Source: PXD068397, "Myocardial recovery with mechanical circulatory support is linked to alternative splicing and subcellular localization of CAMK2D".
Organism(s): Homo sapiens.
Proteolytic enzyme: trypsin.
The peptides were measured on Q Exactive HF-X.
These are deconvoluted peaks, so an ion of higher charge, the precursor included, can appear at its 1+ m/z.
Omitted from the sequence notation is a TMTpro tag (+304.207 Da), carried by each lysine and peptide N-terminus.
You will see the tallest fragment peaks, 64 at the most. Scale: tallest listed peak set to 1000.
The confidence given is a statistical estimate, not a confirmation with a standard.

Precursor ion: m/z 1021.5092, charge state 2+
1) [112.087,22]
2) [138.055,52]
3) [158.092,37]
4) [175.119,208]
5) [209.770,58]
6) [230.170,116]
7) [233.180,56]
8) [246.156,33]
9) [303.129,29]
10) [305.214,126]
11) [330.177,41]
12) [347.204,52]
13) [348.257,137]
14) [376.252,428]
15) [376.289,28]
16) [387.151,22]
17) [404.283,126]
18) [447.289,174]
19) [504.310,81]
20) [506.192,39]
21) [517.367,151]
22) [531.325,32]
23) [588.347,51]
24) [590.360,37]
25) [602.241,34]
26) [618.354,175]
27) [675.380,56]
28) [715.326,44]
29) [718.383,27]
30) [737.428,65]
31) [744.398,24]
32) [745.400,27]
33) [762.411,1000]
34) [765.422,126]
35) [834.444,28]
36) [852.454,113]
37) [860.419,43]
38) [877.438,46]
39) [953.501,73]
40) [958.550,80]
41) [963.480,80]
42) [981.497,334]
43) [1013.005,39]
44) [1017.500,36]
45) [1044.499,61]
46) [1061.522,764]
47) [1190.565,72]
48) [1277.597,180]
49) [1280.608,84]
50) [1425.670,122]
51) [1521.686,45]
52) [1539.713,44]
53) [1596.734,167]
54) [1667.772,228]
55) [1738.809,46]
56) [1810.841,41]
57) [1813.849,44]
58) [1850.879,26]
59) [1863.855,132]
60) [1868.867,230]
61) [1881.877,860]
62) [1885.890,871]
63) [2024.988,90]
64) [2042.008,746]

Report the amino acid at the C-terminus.
R, that is, arginine.

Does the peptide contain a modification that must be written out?
No reportable modification.

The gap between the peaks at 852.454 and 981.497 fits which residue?
It works out to 129.043, which fits glutamate (E) (residue mass 129.043).

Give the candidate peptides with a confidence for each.
AAGNFSEPSDSSGAITAR, 99%

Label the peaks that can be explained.
ion	m/z
immonium R-NH3	112.087
y1-NH3	158.092
y1	175.119
y2	246.156
SSGA internal	303.129
cleaved tag	305.214
y3-NH3	330.177
y3	347.204
a1	348.257
b1	376.252
PSDS internal	387.151
b2	447.289
b3	504.310
y5	531.325
y6	588.347
a4	590.360
b4	618.354
y7	675.380
a5	737.428
y8-H2O	744.398
y8	762.411
b5	765.422
b6-H2O	834.444
b6	852.454
y9-NH3	860.419
y9	877.438
a7	953.501
b7-H2O	963.480
b7	981.497
precursor-NH3(2+)	1013.005
y11-NH3	1044.499
y11	1061.522
y12	1190.565
y13	1277.597
b10	1280.608
y15-NH3	1521.686
b17-NH3	1850.879
precursor	2042.008